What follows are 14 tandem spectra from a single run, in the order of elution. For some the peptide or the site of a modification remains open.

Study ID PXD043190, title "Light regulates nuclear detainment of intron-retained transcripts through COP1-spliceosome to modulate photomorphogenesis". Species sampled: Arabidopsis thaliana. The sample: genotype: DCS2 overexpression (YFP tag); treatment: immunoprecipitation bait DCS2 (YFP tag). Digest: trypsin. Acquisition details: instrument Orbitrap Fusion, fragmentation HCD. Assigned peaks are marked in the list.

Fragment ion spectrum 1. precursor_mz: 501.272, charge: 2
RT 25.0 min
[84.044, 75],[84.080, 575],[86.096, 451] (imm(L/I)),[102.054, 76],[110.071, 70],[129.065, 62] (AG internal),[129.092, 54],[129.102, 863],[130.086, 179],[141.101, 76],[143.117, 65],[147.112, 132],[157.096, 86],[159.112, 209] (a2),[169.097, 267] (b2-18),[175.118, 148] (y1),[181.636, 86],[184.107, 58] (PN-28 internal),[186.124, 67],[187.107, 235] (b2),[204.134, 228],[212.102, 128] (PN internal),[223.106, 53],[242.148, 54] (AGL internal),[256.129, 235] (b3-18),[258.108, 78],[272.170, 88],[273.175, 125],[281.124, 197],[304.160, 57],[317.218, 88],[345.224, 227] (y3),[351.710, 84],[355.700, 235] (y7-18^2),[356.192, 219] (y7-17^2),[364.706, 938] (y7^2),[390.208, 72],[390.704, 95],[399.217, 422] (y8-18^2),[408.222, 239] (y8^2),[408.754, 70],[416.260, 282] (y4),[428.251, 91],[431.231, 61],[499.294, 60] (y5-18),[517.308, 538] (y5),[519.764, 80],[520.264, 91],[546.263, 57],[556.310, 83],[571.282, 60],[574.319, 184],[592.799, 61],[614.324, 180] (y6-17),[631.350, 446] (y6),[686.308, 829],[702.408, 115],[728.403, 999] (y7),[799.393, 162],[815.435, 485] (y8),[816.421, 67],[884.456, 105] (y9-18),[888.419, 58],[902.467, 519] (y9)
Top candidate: VSSPNTAGLR
How sure: 99%
Chemical formula: C41H72N14O15

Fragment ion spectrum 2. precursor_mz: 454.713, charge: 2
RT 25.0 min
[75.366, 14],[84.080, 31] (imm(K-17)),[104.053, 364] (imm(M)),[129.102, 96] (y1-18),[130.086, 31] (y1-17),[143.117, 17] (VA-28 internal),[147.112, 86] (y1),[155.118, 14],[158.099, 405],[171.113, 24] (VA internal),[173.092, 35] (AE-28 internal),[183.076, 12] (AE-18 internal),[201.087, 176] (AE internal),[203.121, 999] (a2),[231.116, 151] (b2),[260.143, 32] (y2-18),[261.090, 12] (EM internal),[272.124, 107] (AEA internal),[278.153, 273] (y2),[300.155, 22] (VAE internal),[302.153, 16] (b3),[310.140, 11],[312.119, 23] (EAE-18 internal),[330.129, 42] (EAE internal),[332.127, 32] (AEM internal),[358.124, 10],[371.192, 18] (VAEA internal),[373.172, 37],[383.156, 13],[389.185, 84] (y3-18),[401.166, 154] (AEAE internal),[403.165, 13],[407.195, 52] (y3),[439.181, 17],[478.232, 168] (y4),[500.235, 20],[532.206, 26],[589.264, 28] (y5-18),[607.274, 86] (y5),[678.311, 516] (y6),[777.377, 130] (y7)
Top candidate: MVAEAEMK
How sure: 99%
Chemical formula: C37H65N9O13S2; Protein match: Magnesium protoporphyrin IX methyltransferase, chloroplastic (CHLM, Q9SW18)

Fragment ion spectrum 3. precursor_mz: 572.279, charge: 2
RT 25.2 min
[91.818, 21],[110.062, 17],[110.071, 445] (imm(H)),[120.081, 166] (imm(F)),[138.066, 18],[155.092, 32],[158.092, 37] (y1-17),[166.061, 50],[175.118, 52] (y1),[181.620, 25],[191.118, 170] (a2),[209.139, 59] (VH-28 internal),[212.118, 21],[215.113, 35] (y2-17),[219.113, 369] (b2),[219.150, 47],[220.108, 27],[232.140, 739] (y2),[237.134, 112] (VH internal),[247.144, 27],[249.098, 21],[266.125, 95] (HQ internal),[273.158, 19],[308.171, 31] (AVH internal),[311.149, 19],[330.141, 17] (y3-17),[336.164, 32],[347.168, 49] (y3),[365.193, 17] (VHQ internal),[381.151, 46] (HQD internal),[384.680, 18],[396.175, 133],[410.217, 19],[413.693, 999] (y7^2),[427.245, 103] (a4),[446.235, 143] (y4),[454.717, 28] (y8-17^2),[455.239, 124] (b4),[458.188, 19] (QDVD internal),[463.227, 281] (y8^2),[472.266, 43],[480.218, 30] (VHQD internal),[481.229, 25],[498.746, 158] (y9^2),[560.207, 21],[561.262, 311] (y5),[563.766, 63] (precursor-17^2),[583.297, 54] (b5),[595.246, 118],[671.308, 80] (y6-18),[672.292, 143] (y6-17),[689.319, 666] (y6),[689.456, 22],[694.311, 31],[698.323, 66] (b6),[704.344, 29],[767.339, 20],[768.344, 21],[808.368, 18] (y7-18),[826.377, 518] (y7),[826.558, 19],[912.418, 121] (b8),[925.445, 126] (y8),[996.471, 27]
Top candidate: FAVHQDVDGR
How sure: 99%
Chemical formula: C49H74N16O16; Protein match: Ketol-acid reductoisomerase, chloroplastic (At3g58610, Q05758)

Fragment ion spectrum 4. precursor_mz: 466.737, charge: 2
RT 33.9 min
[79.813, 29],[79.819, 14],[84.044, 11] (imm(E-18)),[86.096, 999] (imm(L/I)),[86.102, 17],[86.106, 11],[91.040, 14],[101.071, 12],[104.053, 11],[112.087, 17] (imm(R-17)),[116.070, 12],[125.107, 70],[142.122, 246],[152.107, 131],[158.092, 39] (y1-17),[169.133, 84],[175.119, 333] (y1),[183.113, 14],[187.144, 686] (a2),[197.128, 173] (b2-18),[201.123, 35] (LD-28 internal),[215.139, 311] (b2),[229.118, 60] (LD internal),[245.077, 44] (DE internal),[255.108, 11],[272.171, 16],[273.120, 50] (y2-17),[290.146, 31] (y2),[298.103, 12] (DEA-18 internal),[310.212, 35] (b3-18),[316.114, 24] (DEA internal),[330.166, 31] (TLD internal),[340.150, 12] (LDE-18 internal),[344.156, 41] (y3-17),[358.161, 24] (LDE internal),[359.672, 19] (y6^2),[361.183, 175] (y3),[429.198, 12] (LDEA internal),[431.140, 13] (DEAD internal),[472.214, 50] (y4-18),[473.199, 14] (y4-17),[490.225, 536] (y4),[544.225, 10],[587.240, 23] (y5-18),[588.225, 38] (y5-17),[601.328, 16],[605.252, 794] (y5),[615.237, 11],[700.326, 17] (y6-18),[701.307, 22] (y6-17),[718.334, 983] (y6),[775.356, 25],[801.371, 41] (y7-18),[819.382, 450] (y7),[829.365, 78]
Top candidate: LTLDEADR
How sure: 99%
Chemical formula: C38H65N11O16

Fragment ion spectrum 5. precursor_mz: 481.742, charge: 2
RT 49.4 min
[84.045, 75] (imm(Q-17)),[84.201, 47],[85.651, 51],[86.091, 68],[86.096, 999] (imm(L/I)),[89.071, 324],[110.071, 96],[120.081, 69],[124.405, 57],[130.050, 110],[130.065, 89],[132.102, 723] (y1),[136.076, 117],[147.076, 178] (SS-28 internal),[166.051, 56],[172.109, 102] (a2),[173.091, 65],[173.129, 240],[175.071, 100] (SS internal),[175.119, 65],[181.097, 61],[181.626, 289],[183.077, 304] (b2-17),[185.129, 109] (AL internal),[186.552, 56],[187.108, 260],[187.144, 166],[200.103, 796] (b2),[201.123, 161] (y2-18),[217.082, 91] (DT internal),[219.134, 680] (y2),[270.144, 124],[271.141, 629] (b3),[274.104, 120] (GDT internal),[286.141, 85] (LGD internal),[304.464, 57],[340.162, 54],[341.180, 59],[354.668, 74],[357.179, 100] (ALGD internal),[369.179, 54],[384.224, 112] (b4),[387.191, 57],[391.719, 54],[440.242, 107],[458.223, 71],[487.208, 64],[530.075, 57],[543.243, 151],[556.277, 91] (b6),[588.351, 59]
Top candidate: AQALGDTSSL
How sure: 99%
Chemical formula: C39H67N11O17

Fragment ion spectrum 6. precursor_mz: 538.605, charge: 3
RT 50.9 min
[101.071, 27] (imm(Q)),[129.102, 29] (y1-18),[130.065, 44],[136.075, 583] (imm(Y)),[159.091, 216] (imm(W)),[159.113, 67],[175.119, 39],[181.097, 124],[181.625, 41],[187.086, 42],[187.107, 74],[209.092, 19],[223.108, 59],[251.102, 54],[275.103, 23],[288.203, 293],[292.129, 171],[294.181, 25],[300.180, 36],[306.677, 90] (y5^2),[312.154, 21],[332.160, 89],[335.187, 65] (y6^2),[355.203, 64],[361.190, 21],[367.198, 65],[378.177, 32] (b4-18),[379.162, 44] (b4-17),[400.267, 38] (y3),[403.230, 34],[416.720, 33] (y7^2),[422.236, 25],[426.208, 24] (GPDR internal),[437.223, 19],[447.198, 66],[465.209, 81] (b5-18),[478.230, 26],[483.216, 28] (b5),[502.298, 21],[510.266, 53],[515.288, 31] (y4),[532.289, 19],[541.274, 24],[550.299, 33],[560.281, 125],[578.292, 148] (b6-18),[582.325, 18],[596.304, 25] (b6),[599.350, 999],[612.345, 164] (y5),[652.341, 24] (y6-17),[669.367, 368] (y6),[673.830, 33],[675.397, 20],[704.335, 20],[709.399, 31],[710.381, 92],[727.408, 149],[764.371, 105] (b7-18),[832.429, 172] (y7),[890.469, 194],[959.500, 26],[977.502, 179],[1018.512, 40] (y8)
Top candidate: ST[Dehydrated]PQSIWYGPDRPK
How sure: 55%
Alternatives: S[Dehydrated]TPQSIWYGPDRPK, probability 30%
The site of the modification is ambiguous.

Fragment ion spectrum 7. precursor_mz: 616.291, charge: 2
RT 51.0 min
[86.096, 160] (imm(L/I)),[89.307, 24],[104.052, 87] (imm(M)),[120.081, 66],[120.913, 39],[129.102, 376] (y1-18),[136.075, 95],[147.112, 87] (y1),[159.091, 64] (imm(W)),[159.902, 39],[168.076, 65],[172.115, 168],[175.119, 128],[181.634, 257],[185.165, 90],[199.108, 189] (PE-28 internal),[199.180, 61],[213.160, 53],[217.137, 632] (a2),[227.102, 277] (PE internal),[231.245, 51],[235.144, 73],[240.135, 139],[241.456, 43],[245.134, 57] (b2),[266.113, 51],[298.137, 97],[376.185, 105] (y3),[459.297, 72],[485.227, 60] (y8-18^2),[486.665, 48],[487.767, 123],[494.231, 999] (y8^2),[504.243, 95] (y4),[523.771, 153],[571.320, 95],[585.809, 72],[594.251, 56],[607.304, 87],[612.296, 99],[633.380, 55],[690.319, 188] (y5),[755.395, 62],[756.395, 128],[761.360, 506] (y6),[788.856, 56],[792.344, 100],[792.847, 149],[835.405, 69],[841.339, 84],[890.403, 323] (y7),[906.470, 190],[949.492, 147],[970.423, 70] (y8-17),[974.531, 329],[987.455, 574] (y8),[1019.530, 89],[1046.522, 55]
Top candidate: MIPEAWQNDK
How sure: 99%
Chemical formula: C54H82N14O17S

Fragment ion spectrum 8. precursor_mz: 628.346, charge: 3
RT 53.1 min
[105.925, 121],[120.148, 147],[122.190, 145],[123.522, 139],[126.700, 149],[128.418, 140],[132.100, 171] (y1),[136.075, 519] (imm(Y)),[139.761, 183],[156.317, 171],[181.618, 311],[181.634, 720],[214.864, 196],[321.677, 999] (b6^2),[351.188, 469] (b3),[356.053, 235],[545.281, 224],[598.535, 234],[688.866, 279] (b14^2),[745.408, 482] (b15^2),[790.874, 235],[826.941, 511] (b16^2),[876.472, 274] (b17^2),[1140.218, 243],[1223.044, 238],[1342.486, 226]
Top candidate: GHRPPPPSPGKPGNLYVL
How sure: 90%
Chemical formula: C87H135N25O22; Protein match: Glycerol-3-phosphate 2-O-acyltransferase 4 (GPAT4, Q9LMM0)

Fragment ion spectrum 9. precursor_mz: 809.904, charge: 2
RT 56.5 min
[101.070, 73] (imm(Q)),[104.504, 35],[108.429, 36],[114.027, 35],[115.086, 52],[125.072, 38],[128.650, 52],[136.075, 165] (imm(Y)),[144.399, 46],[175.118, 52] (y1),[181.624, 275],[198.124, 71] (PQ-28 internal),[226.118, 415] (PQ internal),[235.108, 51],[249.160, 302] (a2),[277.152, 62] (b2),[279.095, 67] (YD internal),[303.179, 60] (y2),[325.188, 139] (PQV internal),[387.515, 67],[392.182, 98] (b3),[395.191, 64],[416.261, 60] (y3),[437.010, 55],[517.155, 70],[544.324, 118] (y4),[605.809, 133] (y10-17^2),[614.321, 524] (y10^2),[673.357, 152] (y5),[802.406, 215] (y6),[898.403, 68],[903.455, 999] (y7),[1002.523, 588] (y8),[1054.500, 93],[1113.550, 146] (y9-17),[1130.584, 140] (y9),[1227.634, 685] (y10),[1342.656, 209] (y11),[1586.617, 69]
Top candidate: IYDPQVTEEQIQR
How sure: 99%
Chemical formula: C70H111N19O25

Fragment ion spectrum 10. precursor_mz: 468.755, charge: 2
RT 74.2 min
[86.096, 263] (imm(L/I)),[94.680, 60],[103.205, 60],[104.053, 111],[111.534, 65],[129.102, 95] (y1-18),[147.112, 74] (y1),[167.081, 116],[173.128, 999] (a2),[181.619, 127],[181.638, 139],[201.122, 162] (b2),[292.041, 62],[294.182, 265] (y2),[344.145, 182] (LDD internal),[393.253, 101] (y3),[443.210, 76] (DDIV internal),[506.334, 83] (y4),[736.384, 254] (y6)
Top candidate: SLDDIVFK
How sure: 99%
Chemical formula: C43H69N9O14

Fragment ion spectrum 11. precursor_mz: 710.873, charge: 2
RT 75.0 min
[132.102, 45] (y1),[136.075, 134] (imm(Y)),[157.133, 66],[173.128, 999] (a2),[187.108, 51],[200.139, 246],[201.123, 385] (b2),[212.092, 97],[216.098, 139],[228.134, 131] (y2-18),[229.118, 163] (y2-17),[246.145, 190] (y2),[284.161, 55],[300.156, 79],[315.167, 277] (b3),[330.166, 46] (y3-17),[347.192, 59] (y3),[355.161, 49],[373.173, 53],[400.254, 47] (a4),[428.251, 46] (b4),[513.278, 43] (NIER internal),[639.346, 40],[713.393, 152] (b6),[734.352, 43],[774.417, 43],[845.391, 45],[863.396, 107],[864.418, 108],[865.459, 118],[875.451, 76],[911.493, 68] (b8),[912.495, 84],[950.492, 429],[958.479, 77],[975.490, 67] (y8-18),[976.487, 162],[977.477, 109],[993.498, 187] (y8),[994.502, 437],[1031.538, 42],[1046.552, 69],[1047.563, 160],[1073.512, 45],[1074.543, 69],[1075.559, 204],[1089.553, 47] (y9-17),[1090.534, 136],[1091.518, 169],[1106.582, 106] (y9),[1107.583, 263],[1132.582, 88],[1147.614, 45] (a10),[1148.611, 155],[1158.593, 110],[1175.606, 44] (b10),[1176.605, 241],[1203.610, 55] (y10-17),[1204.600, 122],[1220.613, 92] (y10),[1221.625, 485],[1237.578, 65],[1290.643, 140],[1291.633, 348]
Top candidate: SLNIERPTYTNL
How sure: 99%
Chemical formula: C62H101N17O21

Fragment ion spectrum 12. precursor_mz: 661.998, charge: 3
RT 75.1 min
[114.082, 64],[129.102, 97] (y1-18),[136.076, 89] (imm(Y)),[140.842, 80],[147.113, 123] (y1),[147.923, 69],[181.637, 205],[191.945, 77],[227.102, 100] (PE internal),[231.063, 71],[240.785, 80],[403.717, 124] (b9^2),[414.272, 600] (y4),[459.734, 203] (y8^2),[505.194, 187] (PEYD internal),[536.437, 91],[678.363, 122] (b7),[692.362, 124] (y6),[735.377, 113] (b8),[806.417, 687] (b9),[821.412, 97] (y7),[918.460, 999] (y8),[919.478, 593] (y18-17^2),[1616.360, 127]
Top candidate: EAGHALVGALM[Oxidation]PEYDPVAK
How sure: 90%
Chemical formula: C88H138N22O28S

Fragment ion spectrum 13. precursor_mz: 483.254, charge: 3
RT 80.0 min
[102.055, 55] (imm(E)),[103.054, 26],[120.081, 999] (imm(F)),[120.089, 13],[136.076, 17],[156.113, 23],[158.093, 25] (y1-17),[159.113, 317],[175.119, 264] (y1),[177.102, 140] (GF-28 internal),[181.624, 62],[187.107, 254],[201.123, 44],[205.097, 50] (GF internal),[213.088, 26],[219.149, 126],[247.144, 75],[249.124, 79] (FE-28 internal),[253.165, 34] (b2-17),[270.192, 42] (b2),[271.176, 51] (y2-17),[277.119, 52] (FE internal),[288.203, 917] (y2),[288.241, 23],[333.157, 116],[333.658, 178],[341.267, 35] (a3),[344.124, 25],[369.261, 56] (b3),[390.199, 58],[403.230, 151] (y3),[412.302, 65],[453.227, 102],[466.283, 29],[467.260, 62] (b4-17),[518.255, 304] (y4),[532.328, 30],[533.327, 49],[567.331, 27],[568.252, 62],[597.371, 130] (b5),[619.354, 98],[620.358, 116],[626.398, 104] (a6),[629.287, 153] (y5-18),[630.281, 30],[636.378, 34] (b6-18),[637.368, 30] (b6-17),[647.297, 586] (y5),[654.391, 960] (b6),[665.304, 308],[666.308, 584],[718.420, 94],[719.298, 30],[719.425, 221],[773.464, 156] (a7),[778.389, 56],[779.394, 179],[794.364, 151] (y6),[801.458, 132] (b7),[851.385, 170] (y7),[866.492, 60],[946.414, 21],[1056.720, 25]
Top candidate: RLVDLGFEDDIR
How sure: 99%
Chemical formula: C63H102N18O21

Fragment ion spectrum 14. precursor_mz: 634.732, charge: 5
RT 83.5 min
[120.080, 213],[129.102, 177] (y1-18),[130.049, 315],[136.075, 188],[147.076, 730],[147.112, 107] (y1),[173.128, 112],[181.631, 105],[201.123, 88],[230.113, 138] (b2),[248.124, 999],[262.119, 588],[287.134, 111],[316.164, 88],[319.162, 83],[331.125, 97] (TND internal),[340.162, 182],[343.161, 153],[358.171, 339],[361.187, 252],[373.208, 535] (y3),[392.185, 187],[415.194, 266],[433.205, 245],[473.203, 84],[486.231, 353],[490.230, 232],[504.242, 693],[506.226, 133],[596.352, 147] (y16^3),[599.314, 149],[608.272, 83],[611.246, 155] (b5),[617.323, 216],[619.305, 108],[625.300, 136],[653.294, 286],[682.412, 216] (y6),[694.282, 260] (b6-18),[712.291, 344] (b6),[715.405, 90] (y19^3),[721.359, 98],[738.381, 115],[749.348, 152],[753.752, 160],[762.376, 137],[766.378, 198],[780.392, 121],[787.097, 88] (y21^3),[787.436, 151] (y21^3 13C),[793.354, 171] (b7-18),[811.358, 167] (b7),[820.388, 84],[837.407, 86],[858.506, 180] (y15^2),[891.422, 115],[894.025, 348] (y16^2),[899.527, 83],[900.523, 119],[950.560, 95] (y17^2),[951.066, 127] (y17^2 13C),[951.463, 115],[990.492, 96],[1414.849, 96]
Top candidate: TQHDETVTNDEIAADLKEHVIKPVIPEK
How sure: 90%
Chemical formula: C138H225N37O48; Protein match: S-adenosylmethionine synthase 4 (METK4, Q9LUT2)